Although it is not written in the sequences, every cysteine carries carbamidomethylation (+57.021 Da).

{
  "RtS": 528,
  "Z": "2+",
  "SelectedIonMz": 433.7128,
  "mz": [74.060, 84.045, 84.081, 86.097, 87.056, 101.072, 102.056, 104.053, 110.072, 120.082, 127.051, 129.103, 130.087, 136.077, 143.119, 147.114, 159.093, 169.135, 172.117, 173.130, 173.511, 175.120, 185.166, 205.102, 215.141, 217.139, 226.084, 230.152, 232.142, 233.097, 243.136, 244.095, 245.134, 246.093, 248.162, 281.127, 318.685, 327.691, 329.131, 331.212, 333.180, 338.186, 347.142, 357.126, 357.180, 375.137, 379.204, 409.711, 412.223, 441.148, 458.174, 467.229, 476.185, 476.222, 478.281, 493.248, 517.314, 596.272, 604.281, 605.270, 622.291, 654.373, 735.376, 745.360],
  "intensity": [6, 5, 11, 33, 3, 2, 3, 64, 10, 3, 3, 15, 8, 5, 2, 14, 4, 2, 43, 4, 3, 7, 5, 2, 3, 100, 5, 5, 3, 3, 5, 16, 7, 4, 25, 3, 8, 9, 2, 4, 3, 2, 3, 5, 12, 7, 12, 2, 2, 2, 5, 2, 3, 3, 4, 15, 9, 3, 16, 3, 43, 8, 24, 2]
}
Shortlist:
1. MIENMTK, probability 0.99
Molecular formula: C35H63N9O12S2
Theoretical neutral mass: 865.4038 Da
Bonds covered: 6 of 6
Protein match: Fatty acid synthase subunit alpha (FAS2, P19097)
Residues: 1755-1761
Taxon: Saccharomyces cerevisiae
Neutral mass: 865.411 Da
Order not shown by the fragments: none
Peak annotations: 74.060 is immonium T | 84.045 is immonium E-H2O | 84.081 is immonium K-NH3 | 86.097 is immonium L/I | 87.056 is immonium N | 102.056 is immonium E | 104.053 is immonium M | 129.103 is y1-H2O | 130.087 is y1-NH3 | 147.114 is y1 | 205.102 is internal MT-CO | 215.141 is internal IE-CO | 217.139 is a2 | 226.084 is internal EN-H2O | 230.152 is y2-H2O | 233.097 is internal MT | 243.136 is internal IE | 244.095 is internal EN | 245.134 is b2 | 246.093 is internal NM | 248.162 is y2 | 329.131 is internal NMT-H2O | 347.142 is internal NMT | 357.126 is internal ENM-H2O | 357.180 is internal IEN | 375.137 is internal ENM | 379.204 is y3 | 476.185 is internal ENMT | 476.222 is y4-NH3 | 493.248 is y4 | 604.281 is y5-H2O | 605.270 is y5-NH3 | 622.291 is y5 | 735.376 is y6

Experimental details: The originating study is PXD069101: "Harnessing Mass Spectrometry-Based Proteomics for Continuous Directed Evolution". The origin of the sample is Saccharomyces cerevisiae. Recorded for this sample: method: nano C18 LC, Orbitrap Fusion DDA, label-free. Peptides were produced with trypsin as the protease. These are HCD spectra.